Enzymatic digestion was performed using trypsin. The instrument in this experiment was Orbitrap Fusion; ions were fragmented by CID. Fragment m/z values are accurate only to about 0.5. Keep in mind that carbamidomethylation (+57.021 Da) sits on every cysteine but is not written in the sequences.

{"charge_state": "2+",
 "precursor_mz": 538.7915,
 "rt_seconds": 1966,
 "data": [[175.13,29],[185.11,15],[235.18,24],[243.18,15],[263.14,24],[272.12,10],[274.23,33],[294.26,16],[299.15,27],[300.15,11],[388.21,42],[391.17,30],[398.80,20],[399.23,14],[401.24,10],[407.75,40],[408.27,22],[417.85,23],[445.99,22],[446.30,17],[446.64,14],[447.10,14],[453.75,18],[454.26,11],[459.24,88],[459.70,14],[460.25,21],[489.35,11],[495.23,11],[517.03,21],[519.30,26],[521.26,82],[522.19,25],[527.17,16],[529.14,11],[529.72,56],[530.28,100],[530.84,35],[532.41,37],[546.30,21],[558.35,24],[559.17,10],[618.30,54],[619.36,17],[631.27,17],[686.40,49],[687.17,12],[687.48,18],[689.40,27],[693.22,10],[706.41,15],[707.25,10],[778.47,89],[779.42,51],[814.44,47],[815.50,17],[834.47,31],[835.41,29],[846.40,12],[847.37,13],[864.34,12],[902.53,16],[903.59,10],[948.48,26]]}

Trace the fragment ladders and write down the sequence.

The 2+ precursor ion, m/z 538.7915, has neutral mass 1075.568 Da.

The y-ion series, read from the C-terminus, with a start of 19.018 (water plus a proton):
y1 175.13: +156.11 = R
y2 274.23: +99.10 = V
y3 388.21: +113.98 = N
y4 459.24: +71.03 = A
y5 558.35: +99.11 = V
y6 686.40: +128.05 = K/Q
y7 814.44: +128.04 = K/Q
Step from the final y ion to the whole peptide (MH+): 262.14 = a mass that would fit D + F, or D + M(+15.99), or M + M, or V + Y

Stepping through the b ions from the N-terminus, beginning from a proton (1.007):
b2 263.14: +262.13 = a mass that would fit D + F, or D + M(+15.99), or M + M, or V + Y
b3 391.17: +128.03 = K/Q
b4 519.30: +128.13 = K/Q
b5 618.30: +99.00 = V
b6 689.40: +71.10 = A
b8 902.53: +213.13 = a mass that would fit G + R, or N + V
Gap between the last b ion and the whole peptide (MH+, less water): 156.04 = R

Reading, N- to C-terminus: {262.13}(K/Q)(K/Q)VANVR (unresolved stretches are given as masses).

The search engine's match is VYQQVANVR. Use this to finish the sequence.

Gap 262.13 -> VY (262.132)
Peptide mass: 1075.577 Da (calculated).

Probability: 0.99
Peak identities:
- parent-H2O²⁺, 530.28
- y4, 459.24
- b5, 618.30
- y6, 686.40
- y7, 814.44
- y3, 388.21
- y7²⁺, 407.75
- y2, 274.23
- b3, 391.17
- y1, 175.13
- b6, 689.40
- b4, 519.30
- a2, 235.18
- b2, 263.14
- y5, 558.35
- y7 M+1, 815.50
- b5 M+1, 619.36
- b8, 902.53
- y8²⁺, 489.35
- b8 M+1, 903.59
- y5 M+1, 559.17